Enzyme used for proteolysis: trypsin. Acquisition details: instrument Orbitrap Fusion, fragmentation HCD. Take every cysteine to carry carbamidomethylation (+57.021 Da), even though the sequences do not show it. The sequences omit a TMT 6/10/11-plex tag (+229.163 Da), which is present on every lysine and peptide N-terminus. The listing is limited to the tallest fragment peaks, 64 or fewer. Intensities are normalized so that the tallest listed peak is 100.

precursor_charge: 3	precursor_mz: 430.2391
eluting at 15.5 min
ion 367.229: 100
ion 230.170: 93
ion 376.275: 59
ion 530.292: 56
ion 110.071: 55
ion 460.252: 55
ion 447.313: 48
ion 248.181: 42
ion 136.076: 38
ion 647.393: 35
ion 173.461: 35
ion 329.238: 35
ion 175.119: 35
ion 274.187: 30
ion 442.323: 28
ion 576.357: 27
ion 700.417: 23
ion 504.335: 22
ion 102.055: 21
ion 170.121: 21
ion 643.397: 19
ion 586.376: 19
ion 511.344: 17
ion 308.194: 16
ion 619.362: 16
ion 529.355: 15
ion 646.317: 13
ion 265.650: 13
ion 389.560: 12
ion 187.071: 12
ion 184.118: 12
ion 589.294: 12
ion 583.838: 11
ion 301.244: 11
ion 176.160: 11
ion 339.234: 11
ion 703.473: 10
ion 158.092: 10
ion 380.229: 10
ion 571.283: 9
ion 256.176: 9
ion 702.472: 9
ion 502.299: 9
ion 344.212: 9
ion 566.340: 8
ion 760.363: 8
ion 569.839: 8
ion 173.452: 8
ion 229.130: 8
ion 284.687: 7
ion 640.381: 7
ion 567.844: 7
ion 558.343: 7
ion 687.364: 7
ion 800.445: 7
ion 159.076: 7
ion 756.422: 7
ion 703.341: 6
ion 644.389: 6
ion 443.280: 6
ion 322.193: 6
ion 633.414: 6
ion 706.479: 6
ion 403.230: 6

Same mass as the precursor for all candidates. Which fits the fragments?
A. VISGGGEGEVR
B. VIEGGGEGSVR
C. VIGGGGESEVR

VISGGGEGEVR (A).

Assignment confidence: 0.99
Peaks accounted for:
  102.055 E immonium
  158.092 y1-17
  175.119 y1
  230.170 intact tag
  256.176 y2-18
  274.187 y2
  301.244 a1
  329.238 b1
  403.230 y3
  442.323 b2
  460.252 y4
  511.344 b3-18
  529.355 b3
  571.283 y5-18
  586.376 b4
  589.294 y5
  643.397 b5
  646.317 y6
  700.417 b6
  703.341 y7
  760.363 y8